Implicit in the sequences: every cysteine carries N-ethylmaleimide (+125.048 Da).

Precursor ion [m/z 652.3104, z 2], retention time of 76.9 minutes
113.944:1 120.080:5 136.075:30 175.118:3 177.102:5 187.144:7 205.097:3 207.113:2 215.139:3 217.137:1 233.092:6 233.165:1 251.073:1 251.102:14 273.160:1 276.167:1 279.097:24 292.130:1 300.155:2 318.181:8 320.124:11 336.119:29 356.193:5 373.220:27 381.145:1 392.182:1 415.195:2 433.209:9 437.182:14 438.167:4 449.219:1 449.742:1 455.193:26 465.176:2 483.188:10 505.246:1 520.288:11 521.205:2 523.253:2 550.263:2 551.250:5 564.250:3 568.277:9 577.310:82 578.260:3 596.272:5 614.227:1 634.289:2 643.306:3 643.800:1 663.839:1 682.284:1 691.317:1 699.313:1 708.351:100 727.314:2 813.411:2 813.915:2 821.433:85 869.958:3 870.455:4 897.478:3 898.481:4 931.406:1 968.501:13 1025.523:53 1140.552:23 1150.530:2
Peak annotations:
- y(1) +R, 175.118
- y(2) +T, 276.167
- y(3) +P, 373.220
- y(4) +F, 520.288
- y(5) +G, 577.310
- y(6) +M, 708.351
- y(7) +L, 821.433
- y(8) +F, 968.501
- y(9) +G, 1025.523
- y(10) +D, 1140.552
- b(2) +YD, 279.097
- b(3) +G, 336.119
- b(4) +F, 483.188
- b(5) +L, 596.272
- b(6) +M, 727.314
- b(8) +GF, 931.406
- y(3)-NH3, 356.193
- y(6)-NH3, 691.317
- b(4)-H2O, 465.176
- b(5)-H2O, 578.260
- a(2), 251.102
- a(4), 455.193
- a(5), 568.277
- a(6), 699.313
- precursor-H2O²⁺, 643.306
- precursor-NH3²⁺, 643.800
- internal-GF-CO, 177.102
- internal-GF, 205.097
- internal-GFL, 318.181
- internal-DGF, 320.124
- internal-DGFL, 433.209
- internal-GFLM, 449.219
- imm(F), 120.080
- imm(Y), 136.075
Potential peptides:
* YDGFLMGFPTR	almost certain, 99%
Modified residues: none
Chemical formula: C61H86N14O16S
Precursor mass error: -0.3 ppm
Intensity explained: 87%
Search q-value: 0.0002

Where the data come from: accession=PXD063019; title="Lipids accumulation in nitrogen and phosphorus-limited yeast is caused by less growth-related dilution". Species listed for the study: Yarrowia lipolytica and Rhodotorula toruloides. Experimental condition: strain: IFO0880; material: cells; method: label-free data-dependent acquisition, Orbitrap Fusion Lumos. Proteins were digested with trypsin. The data were collected using HCD fragmentation.